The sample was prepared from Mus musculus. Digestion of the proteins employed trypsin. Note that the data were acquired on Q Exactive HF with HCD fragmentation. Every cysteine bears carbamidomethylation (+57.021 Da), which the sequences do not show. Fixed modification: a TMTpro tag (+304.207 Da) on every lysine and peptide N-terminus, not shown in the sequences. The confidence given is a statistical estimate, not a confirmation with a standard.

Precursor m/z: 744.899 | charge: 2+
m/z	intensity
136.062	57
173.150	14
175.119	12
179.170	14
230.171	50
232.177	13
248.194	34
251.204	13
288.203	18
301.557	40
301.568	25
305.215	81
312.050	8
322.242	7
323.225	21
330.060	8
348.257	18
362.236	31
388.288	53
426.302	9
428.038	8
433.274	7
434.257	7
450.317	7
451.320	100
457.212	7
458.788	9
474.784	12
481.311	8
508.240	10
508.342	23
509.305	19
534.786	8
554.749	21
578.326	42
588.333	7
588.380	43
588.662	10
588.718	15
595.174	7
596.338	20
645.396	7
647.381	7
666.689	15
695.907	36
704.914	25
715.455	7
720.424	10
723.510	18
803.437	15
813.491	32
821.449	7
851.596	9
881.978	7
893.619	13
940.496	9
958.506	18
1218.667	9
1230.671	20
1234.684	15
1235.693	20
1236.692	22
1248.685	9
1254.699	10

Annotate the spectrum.
451.320	y1
305.215	intact tag
588.380	y2
578.326	b3-H3PO4
695.907	prec-H3PO4^2
813.491	y4
362.236	b1
509.305	b2
803.437	b5-H3PO4
940.496	b6-H3PO4
481.311	a2

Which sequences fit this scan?
GFS[Phospho]PQHK
P(correct): 0.99

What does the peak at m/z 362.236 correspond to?
The signal at m/z 362.236 corresponds to b1, namely the first residue (G), charge 1+.